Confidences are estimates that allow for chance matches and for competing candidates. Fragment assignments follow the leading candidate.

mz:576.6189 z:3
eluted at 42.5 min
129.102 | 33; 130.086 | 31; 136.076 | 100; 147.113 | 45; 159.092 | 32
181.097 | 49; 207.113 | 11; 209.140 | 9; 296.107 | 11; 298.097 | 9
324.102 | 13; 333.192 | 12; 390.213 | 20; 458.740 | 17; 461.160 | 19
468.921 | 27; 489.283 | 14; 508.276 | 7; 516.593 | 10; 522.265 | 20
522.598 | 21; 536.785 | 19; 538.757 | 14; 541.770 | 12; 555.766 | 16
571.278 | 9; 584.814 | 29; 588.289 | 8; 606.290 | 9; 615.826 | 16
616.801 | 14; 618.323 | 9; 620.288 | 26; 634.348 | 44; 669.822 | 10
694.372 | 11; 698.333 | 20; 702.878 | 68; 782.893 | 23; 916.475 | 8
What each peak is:
147.113  y1
333.192  y2
390.213  y3
489.283  y4
618.323  y5
584.814  y10²⁺
634.348  y11²⁺
702.878  y12²⁺
468.921  y12³⁺
782.893  y13²⁺
522.265  y13³⁺
324.102  b2
461.160  b3
555.766  b9²⁺
620.288  b10²⁺
669.822  b11²⁺
698.333  b12²⁺
129.102  y1-H2O
130.086  y1-NH3
694.372  y12-NH3²⁺
296.107  a2
298.097  internal C(cam)H
136.076  immonium Y
159.092  immonium W
522.598  y13³⁺ isotope
Possible sequences: {"YC(cam)HVGRLSHEVGWK": "99%"}
PTMs: carbamidomethylation on C2; Molecular formula: C77H114N24O20S; Calculated mass: 1726.8362 Da; Precursor error: -0.8 ppm; Source protein: Large ribosomal subunit protein uL13 (LOC113507777, A0A7E5X019); Residues: 137-150; Species: Trichoplusia ni; Observed mass: 1726.835 Da; Residues the ladder does not order: G5-H9

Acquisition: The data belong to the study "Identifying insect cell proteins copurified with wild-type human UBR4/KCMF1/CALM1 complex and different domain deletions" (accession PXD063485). Species sampled: Trichoplusia ni. Sample details: strain: High Five cells; material: purified recombinant human UBR4/KCMF1/CALM1 complex with copurified insect proteins; extract: HisTrap affinity and size-exclusion purification. The proteins had been digested by trypsin. Acquired on Orbitrap Exploris 480 with HCD.